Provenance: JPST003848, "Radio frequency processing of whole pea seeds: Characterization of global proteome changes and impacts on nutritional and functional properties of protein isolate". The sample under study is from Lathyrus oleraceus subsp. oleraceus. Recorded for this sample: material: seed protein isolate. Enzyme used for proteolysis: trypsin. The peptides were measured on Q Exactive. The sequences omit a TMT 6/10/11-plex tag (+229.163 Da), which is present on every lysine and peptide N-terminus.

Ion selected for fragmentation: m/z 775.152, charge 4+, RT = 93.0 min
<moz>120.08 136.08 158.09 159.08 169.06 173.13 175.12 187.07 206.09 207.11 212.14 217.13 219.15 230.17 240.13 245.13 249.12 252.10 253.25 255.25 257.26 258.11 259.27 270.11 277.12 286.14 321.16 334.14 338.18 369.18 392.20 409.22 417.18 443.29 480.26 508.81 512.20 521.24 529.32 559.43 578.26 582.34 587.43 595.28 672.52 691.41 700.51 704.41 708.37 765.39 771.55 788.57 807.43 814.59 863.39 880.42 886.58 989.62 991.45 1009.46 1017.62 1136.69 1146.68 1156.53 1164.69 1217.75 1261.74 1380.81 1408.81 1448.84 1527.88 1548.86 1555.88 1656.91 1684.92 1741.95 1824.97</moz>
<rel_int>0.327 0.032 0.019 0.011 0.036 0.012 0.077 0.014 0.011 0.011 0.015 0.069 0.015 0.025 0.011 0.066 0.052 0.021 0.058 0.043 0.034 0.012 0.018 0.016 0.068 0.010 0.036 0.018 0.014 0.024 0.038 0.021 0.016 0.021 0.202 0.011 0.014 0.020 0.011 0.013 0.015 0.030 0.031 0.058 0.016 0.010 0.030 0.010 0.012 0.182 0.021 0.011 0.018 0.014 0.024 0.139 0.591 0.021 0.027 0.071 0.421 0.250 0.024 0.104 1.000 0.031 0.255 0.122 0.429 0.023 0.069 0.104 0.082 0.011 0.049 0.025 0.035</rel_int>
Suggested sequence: KIADMFPFFEGTVFEN(+0.98)GIDAAYR
Confidence in the match: near certain
Mods: deamidation on N16
Calculated mass: 3096.5672 Da
Share of listed intensity explained: 89%
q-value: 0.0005
Residues the ladder does not order: T12-V13
Peak labels:
immonium F 120.08
immonium Y 136.08
y_1-NH3 158.09
GT internal 159.08
y_1 175.12
AD internal 187.07
FP-CO internal 217.13
tag ion 230.17
FP internal 245.13
FE-CO internal 249.12
DAA internal 258.11
FE internal 277.12
N(+0.98)GI internal 286.14
y_2-NH3 321.16
FEG internal 334.14
y_2 338.18
y_3-NH3 392.20
y_3 409.22
y_4 480.26
PFFE internal 521.24
a_1 559.43
y_5-NH3 578.26
b_1 587.43
y_5 595.28
a_2 672.52
b_2 700.51
y_6 708.37
y_7 765.39
b_3 771.55
y_8-NH3 863.39
y_8 880.42
b_4 886.58
a_5 989.62
y_9-H2O 991.45
y_9 1009.46
b_5 1017.62
a_6 1136.69
b_6-H2O 1146.68
y_10 1156.53
b_6 1164.69
b_7 1261.74
a_8 1380.81
b_8 1408.81
a_9 1527.88
b_9 1555.88
a_10 1656.91
b_10 1684.92
b_11 1741.95
b_12-H2O 1824.97